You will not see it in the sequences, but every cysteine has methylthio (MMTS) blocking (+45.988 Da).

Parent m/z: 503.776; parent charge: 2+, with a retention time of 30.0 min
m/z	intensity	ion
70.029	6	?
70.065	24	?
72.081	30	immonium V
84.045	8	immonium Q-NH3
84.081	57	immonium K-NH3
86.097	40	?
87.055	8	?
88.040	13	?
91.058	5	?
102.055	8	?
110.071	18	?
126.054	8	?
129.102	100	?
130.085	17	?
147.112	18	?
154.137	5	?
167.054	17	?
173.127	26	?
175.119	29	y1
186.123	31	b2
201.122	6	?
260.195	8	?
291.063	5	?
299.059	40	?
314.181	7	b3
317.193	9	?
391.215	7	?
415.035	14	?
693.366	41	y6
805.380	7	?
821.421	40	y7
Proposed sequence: GKQGSQVFR
ID confidence: 90%
Other possibilities: nothing close
Mods: none
Chemical formula: C43H71N15O13
Monoisotopic mass: 1005.5356 Da
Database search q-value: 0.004

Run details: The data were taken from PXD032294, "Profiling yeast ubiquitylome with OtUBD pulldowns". Organism(s): Saccharomyces cerevisiae. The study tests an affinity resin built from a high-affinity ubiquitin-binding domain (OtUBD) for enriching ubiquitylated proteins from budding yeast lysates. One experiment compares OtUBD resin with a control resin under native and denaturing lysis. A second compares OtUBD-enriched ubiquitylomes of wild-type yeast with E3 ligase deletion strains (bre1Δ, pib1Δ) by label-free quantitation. Experimental condition: material: whole cell lysate, affinity pulldown eluate; medium: YPD; time: mid-exponential phase. Protein cleavage by trypsin. Spectra were acquired on Q Exactive.